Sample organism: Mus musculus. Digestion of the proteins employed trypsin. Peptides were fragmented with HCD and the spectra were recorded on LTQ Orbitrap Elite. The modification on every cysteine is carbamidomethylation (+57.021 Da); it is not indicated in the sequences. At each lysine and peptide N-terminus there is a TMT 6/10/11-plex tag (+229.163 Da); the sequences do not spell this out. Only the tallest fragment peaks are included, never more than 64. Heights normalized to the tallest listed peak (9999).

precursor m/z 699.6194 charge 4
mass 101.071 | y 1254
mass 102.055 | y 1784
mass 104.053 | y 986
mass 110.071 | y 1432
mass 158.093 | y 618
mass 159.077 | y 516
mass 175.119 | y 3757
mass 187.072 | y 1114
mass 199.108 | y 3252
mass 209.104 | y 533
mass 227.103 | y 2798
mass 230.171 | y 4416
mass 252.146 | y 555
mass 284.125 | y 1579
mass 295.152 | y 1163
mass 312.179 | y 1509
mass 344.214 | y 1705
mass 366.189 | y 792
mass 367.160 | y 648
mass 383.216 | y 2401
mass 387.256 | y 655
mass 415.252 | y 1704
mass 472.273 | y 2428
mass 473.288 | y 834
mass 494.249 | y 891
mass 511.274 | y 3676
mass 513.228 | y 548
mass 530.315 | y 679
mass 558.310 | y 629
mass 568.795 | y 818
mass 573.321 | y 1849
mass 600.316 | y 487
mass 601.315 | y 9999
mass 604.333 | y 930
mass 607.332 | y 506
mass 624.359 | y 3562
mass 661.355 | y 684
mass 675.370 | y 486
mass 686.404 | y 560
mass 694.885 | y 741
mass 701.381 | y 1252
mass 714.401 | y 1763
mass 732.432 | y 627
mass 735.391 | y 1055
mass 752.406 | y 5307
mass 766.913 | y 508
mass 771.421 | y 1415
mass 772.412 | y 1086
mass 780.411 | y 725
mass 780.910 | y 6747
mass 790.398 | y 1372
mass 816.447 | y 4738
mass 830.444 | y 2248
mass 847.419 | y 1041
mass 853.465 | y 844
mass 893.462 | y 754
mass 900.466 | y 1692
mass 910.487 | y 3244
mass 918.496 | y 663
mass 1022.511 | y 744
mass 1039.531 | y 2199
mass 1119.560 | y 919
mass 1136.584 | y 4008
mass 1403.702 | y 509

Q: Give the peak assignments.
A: b_4 601.32 | b_11++ 780.91 | whole tag 230.17 | y_10 1136.58 | y_1 175.12 | y_4 511.27 | y_5 624.36 | internal PE-CO 199.11 | y_8 910.49 | internal PE 227.10 | b_3 472.27 | y_3 383.22 | b_12++ 830.44 | y_9 1039.53 | a_4 573.32 | imm(E) 102.06 | b_5 714.40 | b_1 344.21 | b_2 415.25 | b_7 900.47 | internal PEG 284.13 | y_2 312.18 | imm(H) 110.07 | b_6 771.42 | imm(Q) 101.07 | y_2-NH3 295.15 | internal GE 187.07 | y_6-NH3 735.39 | imm(M) 104.05 | internal MKD 604.33 | y_10-NH3 1119.56 | y_4-NH3 494.25 | y_7 853.47 | y_10++ 568.80 | y_3-NH3 366.19 | y_8-NH3 893.46 | b_9++ 694.89 | internal MKDG 661.36 | internal KDG 530.32 | a_2 387.26 | y_1-NH3 158.09 | a_5 686.40 | internal PEGTQ 513.23 | internal AH 209.10 | internal GT 159.08 | y_5-NH3 607.33 | internal GEMK 675.37

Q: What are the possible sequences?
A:
#1 NAGEIGEMKDGVPEGTQLQAHR 0.99

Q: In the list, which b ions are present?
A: b1, b2, b3, b4, b5, b6, b7, b9, b11 and b12.

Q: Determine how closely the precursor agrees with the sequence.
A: Expected m/z 699.6182; deviation +1.7 ppm.

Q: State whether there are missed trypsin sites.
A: After K9; 1 in total.